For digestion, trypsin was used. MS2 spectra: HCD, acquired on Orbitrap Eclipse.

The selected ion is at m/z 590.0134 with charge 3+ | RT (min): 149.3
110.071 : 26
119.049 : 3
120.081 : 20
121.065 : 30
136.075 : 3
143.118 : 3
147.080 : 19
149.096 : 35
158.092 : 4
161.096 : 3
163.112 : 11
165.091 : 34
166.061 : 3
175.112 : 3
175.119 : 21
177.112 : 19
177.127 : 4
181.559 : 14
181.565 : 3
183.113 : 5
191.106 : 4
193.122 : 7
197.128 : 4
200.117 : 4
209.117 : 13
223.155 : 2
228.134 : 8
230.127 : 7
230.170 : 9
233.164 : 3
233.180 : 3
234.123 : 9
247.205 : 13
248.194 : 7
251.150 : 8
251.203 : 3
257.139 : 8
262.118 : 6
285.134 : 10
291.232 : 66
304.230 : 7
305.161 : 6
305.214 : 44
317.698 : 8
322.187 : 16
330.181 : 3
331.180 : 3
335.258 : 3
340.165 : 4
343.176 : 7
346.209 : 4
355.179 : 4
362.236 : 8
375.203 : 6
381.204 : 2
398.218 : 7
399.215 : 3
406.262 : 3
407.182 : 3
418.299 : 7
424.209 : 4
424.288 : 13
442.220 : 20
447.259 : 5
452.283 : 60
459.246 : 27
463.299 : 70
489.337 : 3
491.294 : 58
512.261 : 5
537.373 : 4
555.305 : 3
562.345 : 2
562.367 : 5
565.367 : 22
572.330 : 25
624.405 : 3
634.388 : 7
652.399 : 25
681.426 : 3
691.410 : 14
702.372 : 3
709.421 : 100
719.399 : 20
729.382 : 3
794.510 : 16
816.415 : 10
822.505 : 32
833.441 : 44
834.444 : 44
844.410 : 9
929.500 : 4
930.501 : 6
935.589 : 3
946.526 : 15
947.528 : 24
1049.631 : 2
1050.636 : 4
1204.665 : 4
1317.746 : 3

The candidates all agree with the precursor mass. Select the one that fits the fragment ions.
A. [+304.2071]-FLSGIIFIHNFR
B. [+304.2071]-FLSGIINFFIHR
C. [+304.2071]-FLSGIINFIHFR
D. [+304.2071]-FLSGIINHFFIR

The answer is [+304.2071]-FLSGIINFIHFR, option C.

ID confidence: firm
Fragment annotation: imm H 110.071, imm F 120.081, y1-NH3+ 158.092, y1+ 175.119, IH-CO internal 223.155, IN internal 228.134, y3++ 230.127, NF-CO internal 234.123, IH internal 251.150, HF-CO internal 257.139, NF internal 262.118, HF internal 285.134, y2-NH3+ 305.161, cleaved tag 305.214, y2+ 322.187, INF internal 375.203, FIH internal 398.218, a1+ 424.288, y3-NH3+ 442.220, b1+ 452.283, y3+ 459.246, NFIH internal 512.261, a2+ 537.373, y4-NH3+ 555.305, b2+ 565.367, y4+ 572.330, a3+ 624.405, b3-H2O+ 634.388, b3+ 652.399, a4+ 681.426, b4-H2O+ 691.410, y5-NH3+ 702.372, b4+ 709.421, y5+ 719.399, a5+ 794.510, y6-NH3+ 816.415, b5+ 822.505, y6+ 833.441, y6+ 13C 834.444, y7-NH3+ 929.500, b6+ 935.589, y7+ 946.526, b7+ 1049.631